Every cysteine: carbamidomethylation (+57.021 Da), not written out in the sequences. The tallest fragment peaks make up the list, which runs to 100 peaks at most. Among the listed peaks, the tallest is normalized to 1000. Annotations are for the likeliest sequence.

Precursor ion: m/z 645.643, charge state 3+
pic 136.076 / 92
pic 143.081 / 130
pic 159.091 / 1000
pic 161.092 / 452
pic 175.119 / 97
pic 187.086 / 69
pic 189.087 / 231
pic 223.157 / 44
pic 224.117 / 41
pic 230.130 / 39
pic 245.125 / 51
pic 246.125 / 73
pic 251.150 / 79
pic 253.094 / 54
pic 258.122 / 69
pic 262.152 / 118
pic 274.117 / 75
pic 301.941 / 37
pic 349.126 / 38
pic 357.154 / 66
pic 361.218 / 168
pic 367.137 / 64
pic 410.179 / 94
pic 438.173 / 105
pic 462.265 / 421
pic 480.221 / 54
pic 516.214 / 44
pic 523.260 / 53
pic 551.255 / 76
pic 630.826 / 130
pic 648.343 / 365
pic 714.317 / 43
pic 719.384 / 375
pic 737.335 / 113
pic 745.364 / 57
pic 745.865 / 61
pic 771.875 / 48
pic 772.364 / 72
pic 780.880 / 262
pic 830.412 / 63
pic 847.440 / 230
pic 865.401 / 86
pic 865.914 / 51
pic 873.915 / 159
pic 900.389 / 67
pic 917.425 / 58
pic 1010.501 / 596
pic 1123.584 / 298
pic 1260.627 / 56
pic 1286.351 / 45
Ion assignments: y1 = 175.119, y2 = 262.152, y3 = 361.218, y4 = 462.265, y5 = 648.343, y6 = 719.384, y7 = 847.440, y8 = 1010.501, y9 = 1123.584, y10 = 1260.627, y10²⁺ = 630.826, y12²⁺ = 745.364, y13²⁺ = 780.880, y14²⁺ = 873.915, y15²⁺ = 917.425, b2 = 189.087, b12²⁺ = 737.335, y2-NH3 = 245.125, y7-NH3 = 830.412, y13-H2O²⁺ = 771.875, y13-NH3²⁺ = 772.364, y14-NH3²⁺ = 865.401, b3-H2O = 357.154, a2 = 161.092, internal-WA-CO = 230.130, internal-SW-CO = 246.125, internal-HL = 251.150, internal-DH = 253.094, internal-WA = 258.122, internal-SW = 274.117, internal-NDH = 367.137, internal-ANDH = 438.173, internal-NDHL = 480.221, Y immonium = 136.076, W immonium = 159.091, y12²⁺ 13C = 745.865
Proposed peptide: TSWANDHLYQAWTVSR
Reliability: near certain, 99%
Modified residues: none
Formula: C87H123N25O26
Monoisotopic mass: 1933.9071 Da
Explained intensity: 88%
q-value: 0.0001
Order not shown by the fragments: N5-D6

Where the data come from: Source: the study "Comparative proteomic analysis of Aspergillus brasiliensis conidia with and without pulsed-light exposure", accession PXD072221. The origin of the sample is Aspergillus brasiliensis CBS 101740. The sample: strain: CBS 101740; material: conidia; treatment: untreated control; dose: 0 J/cm2. Cleavage enzyme: trypsin. The measurements were made on Q Exactive HF.